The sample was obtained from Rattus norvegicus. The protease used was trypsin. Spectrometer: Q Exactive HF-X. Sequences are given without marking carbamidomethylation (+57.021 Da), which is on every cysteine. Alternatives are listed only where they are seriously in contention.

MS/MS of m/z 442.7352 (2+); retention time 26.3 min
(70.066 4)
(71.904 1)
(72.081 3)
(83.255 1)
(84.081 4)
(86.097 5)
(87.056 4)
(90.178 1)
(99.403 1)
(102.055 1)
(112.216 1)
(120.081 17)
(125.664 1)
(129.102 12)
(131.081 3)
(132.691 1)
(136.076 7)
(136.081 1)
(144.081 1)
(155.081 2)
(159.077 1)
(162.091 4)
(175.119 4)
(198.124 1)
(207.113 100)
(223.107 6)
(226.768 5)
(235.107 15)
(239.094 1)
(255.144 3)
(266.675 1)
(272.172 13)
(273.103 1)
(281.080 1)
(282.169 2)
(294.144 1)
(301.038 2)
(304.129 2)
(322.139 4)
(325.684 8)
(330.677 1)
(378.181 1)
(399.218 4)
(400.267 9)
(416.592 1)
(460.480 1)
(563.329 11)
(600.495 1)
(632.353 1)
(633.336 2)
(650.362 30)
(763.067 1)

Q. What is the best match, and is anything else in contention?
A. SFSYKPR 99%

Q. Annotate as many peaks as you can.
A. 70.07 [immonium P], 84.08 [immonium K-NH3], 120.08 [immonium F], 136.08 [immonium Y], 175.12 [y1], 207.11 [a2], 235.11 [b2], 255.14 [y2-NH3], 272.17 [y2], 282.17 [y4²⁺], 294.14 [a3], 304.13 [b3-H2O], 322.14 [b3], 325.68 [y5²⁺], 399.22 [y6²⁺], 400.27 [y3], 563.33 [y4], 632.35 [y5-H2O], 633.34 [y5-NH3], 650.36 [y5]

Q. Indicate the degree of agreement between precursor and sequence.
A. Theory gives m/z 442.7349; the error is then +0.7 ppm.

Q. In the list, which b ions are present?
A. b2 and b3.